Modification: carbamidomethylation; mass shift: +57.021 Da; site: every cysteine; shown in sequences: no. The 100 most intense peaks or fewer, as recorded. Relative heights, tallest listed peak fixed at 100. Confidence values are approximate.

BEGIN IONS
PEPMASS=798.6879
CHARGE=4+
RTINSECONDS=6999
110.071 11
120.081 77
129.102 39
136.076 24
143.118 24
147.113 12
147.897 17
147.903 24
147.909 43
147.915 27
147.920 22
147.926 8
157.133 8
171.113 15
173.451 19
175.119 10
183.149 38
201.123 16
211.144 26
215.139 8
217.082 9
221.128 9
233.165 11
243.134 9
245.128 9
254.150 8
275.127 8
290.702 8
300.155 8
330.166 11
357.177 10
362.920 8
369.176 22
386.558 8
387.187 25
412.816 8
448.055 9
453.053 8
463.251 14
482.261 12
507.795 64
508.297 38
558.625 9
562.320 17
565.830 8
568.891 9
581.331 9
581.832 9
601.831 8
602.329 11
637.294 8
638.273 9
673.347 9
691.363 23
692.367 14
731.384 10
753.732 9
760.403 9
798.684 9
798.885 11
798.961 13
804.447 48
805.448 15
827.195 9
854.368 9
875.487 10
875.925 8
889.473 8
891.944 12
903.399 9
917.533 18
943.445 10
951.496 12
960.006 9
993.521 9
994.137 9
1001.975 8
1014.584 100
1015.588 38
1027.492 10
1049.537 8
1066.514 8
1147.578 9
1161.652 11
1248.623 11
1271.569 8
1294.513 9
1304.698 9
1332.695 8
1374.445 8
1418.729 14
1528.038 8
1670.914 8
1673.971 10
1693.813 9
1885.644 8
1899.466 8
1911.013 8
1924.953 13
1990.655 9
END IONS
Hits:
- GLDTIAVTGNVLRDYLTDLFPILEVGTSAK: strong
Mods: none; Chemical formula: C144H235N35O46; Theoretical neutral mass: 3190.7125 Da; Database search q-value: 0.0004; Precursor neutral mass: 3190.722 Da
Matched peaks:
147.11,y1
463.25,y5
562.32,y6
691.36,y7
804.45,y8
917.53,y9
1014.58,y10
507.80,y10^2
1161.65,y11
581.33,y11^2
171.11,b2
387.19,b4
129.10,y1-18
201.12,y2-17
673.35,y7-18
369.18,b4-18
482.26,b5-18
143.12,a2
798.68,prec^4
330.17,int(LDT)
120.08,imm(F)
136.08,imm(Y)
508.30,y10^2+i
581.83,y11^2+i
692.37,y7+i
805.45,y8+i
1015.59,y10+i

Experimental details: Species listed for the study: Sulfurospirillum multivorans and Sulfurospirillum cavolei NBRC 109482. Sample conditions: material: cells; extract: crude extract, short SDS gel cleanup. The proteins underwent trypsin digestion. Data were collected with HCD fragmentation on Orbitrap Fusion.